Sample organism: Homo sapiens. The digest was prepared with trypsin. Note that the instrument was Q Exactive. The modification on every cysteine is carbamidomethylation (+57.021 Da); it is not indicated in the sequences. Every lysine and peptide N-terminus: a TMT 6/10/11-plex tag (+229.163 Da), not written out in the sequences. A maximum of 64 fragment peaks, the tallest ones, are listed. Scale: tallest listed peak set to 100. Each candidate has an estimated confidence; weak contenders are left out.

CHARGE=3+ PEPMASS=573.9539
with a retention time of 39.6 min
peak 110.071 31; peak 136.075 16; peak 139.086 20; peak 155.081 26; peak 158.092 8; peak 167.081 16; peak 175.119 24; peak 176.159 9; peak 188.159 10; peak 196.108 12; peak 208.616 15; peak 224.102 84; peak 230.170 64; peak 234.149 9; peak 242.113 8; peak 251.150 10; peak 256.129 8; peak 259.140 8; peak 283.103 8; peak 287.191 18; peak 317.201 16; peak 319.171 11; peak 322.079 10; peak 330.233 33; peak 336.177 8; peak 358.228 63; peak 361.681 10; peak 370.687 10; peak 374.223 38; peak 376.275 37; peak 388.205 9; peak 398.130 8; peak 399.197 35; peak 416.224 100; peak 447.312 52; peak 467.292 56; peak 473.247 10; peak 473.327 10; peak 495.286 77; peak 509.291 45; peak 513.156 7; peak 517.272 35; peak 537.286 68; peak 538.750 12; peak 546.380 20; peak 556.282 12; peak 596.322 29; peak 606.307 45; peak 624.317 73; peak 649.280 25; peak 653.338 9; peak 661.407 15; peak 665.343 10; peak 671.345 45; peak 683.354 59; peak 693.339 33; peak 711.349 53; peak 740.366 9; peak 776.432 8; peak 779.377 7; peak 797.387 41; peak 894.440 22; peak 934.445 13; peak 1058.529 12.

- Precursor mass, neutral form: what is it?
  1718.840 Da, i.e. (m/z − 1.00728) × 3.

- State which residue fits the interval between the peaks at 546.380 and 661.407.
  The residue mass of aspartate (D) is 115.027, which matches the gap of 115.027.

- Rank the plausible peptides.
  {"GAHPS[+79.9663]GGADDVAK": 0.99}

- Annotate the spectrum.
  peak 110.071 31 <imm. H>; peak 136.075 16 <unknown>; peak 139.086 20 <unknown>; peak 155.081 26 <unknown>; peak 158.092 8 <unknown>; peak 167.081 16 <unknown>; peak 175.119 24 <unknown>; peak 176.159 9 <unknown>; peak 188.159 10 <unknown>; peak 196.108 12 <unknown>; peak 208.616 15 <unknown>; peak 224.102 84 <unknown>; peak 230.170 64 <intact tag>; peak 234.149 9 <unknown>; peak 242.113 8 <unknown>; peak 251.150 10 <unknown>; peak 256.129 8 <unknown>; peak 259.140 8 <unknown>; peak 283.103 8 <unknown>; peak 287.191 18 <b1>; peak 317.201 16 <unknown>; peak 319.171 11 <unknown>; peak 322.079 10 <int. PS[+79.9663]G>; peak 330.233 33 <a2>; peak 336.177 8 <unknown>; peak 358.228 63 <b2>; peak 361.681 10 <unknown>; peak 370.687 10 <unknown>; peak 374.223 38 <unknown>; peak 376.275 37 <y1>; peak 388.205 9 <b7-H3PO4++>; peak 398.130 8 <unknown>; peak 399.197 35 <unknown>; peak 416.224 100 <unknown>; peak 447.312 52 <y2>; peak 467.292 56 <a3>; peak 473.247 10 <unknown>; peak 473.327 10 <unknown>; peak 495.286 77 <b3>; peak 509.291 45 <unknown>; peak 513.156 7 <unknown>; peak 517.272 35 <unknown>; peak 537.286 68 <unknown>; peak 538.750 12 <b10-H3PO4++>; peak 546.380 20 <y3>; peak 556.282 12 <unknown>; peak 596.322 29 <unknown>; peak 606.307 45 <unknown>; peak 624.317 73 <unknown>; peak 649.280 25 <unknown>; peak 653.338 9 <unknown>; peak 661.407 15 <y4>; peak 665.343 10 <unknown>; peak 671.345 45 <unknown>; peak 683.354 59 <unknown>; peak 693.339 33 <unknown>; peak 711.349 53 <unknown>; peak 740.366 9 <unknown>; peak 776.432 8 <y5>; peak 779.377 7 <unknown>; peak 797.387 41 <unknown>; peak 894.440 22 <unknown>; peak 934.445 13 <unknown>; peak 1058.529 12 <unknown>.

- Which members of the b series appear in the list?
  b1, b2 and b3.